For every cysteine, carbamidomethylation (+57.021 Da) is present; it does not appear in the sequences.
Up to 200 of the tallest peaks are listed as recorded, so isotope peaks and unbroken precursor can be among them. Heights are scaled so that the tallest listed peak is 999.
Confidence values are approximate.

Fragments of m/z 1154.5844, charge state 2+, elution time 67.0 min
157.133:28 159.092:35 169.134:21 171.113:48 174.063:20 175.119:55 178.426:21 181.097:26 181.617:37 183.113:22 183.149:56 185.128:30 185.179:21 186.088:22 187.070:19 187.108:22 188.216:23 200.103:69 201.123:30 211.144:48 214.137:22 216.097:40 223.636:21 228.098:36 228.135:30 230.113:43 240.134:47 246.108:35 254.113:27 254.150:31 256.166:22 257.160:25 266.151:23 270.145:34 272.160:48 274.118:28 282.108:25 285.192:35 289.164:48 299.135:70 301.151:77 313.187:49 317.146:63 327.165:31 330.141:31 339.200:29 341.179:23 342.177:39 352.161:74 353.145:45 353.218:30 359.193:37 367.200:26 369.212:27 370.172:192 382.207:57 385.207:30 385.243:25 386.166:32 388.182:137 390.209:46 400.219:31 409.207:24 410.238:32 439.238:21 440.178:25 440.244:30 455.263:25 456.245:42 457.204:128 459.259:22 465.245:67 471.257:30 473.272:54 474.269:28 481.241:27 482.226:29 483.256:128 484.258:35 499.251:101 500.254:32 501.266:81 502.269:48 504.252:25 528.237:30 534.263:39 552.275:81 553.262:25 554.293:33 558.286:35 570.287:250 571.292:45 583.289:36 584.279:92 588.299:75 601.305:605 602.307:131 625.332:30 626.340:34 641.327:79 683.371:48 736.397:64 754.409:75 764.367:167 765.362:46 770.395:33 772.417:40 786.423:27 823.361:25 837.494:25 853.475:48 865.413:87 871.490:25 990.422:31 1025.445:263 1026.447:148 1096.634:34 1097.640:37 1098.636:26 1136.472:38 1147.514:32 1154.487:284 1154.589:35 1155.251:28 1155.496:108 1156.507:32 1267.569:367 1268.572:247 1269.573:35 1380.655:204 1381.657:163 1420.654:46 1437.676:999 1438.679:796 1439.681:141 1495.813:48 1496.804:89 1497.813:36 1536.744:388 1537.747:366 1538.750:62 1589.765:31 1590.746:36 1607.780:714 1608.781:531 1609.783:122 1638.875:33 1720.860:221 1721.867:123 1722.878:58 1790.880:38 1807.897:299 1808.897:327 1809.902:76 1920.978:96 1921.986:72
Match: STGAALSIAVGLLECTYPNTGGR
Estimated probability: 99%
Mass error: +0.6 ppm
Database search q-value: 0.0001
Source protein: Protein transport protein SEC23 (Sec23, A0A0B4K5Z8)
Protein positions: 271-293
Protein's organism: Drosophila melanogaster
Order taken from the database: S1-G3, L13-E14
Labelled peaks:
157.133	AL-CO internal
171.113	AV internal
175.119	y1
183.113	LS-H2O internal
185.128	AL internal
200.103	GAA internal
201.123	LS internal
216.097	NT internal
228.098	b3-H2O
228.135	AVG internal
230.113	TGA internal
246.108	b3
254.150	ALS-H2O internal
256.166	AAL internal
272.160	ALS internal
289.164	y3
299.135	b4-H2O
301.151	TGAA internal
313.187	GAAL internal
317.146	b4
330.141	NTGG internal
370.172	b5-H2O
385.243	ALSI internal
388.182	b5
390.209	y4
473.272	a6
483.256	b6-H2O
484.258	b6-H2O 13C
501.266	b6
502.269	b6 13C
504.252	y5
570.287	b7-H2O
571.292	b7-H2O 13C
583.289	y6-H2O
584.279	y6-NH3
588.299	b7
601.305	y6
602.307	y6 13C
683.371	b8-H2O
754.409	b9-H2O
764.367	y7
772.417	b9
853.475	b10-H2O
865.413	y8
871.490	b10
1025.445	y9
1026.447	y9 13C
1136.472	y10-H2O
1154.589	parent(2+)
1267.569	y11
1268.572	y11 13C
1269.573	y11 13C2
1380.655	y12
1381.657	y12 13C
1420.654	y13-NH3
1437.676	y13
1438.679	y13 13C
1439.681	y13 13C2
1536.744	y14
1537.747	y14 13C
1538.750	y14 13C2
1589.765	y15-H2O
1590.746	y15-NH3
1607.780	y15
1608.781	y15 13C
1609.783	y15 13C2
1720.860	y16
1721.867	y16 13C
1722.878	y16 13C2
1790.880	y17-NH3
1807.897	y17
1808.897	y17 13C
1809.902	y17 13C2
1920.978	y18
1921.986	y18 13C

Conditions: Organism: Drosophila melanogaster. Experimental condition: material: ovary; genotype: transgenic Zucchini-TurboID; treatment: bait: Zucchini-TurboID; extract: streptavidin-enriched biotinylated peptides. Proteolysis was carried out with trypsin. Setup: Orbitrap Eclipse, HCD.